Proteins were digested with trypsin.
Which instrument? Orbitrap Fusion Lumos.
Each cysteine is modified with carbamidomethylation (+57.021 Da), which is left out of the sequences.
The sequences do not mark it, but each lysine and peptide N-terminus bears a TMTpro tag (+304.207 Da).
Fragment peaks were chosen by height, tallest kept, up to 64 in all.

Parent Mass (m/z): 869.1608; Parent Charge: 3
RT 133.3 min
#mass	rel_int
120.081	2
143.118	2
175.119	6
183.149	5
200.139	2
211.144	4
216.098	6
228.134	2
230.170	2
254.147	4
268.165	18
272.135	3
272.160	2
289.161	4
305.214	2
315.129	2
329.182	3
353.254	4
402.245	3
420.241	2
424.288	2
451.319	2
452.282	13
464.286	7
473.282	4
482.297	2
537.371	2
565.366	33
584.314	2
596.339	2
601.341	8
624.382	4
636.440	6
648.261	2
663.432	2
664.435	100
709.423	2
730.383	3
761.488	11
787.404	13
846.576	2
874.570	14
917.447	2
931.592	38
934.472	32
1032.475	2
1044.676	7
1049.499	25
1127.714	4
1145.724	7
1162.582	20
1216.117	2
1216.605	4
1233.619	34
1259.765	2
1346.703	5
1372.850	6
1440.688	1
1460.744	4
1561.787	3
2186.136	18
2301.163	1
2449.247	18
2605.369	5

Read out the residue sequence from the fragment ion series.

The uncharged mass of the precursor at m/z 869.1608 (3+) is 2604.461 Da.

Series: y; read from: C-terminus; start: water plus a proton (19.018):
y1 175.119: +156.101 = R
y2 289.161: +114.042 = N
y3 402.245: +113.084 = L/I
y4 473.282: +71.037 = A
y5 601.341: +128.059 = Q
y6 730.383: +129.042 = E
y7 787.404: +57.021 = G
y8 934.472: +147.068 = F
y9 1049.499: +115.027 = D
y10 1162.582: +113.083 = L/I
y11 1233.619: +71.037 = A
y12 1346.703: +113.084 = L/I
y13 1460.744: +114.041 = N
y14 1561.787: +101.043 = T
Gap from the last y ion to MH+: 1043.68 = a gap that this step does not resolve

The b series is read from the N-terminus and starts from a proton (1.007):
b1 452.282: +451.275 = F with the terminal +304.21
b2 565.366: +113.084 = L/I
b3 664.435: +99.069 = V
b4 761.488: +97.053 = P
b5 874.570: +113.082 = L/I
b6 931.592: +57.022 = G
b7 1044.676: +113.084 = L/I
b8 1145.724: +101.048 = T
b9 1259.765: +114.041 = N
b10 1372.850: +113.085 = L/I

The peptide FLVPLGITNIAIDFGEQALNR is the match, with a theoretical mass of 2604.460 Da. The mass differences alone cannot distinguish L from I.

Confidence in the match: 99%
Explained peaks:
  175.12 y1+
  289.16 y2+
  402.25 y3+
  473.28 y4+
  601.34 y5+
  730.38 y6+
  787.40 y7+
  934.47 y8+
  1049.50 y9+
  1162.58 y10+
  1233.62 y11+
  1346.70 y12+
  1460.74 y13+
  1561.79 y14+
  452.28 b1+
  565.37 b2+
  664.44 b3+
  761.49 b4+
  874.57 b5+
  931.59 b6+
  1044.68 b7+
  1145.72 b8+
  1259.77 b9+
  1372.85 b10+
  272.14 y2-NH3+
  584.31 y5-NH3+
  917.45 y8-NH3+
  1032.48 y9-NH3+
  1127.71 b8-H2O+
  424.29 a1+
  537.37 a2+
  636.44 a3+
  846.58 a5+
  183.15 PL-CO internal
  200.14 NI-CO internal
  211.14 PL internal
  216.10 TN internal
  228.13 NI internal
  254.15 GIT-H2O internal
  268.17 PLG internal
  272.16 GIT internal
  315.13 GEQ internal
  329.18 ITN internal
  482.30 PLGIT internal
  596.34 PLGITN internal
  120.08 immonium F
  305.21 cleaved tag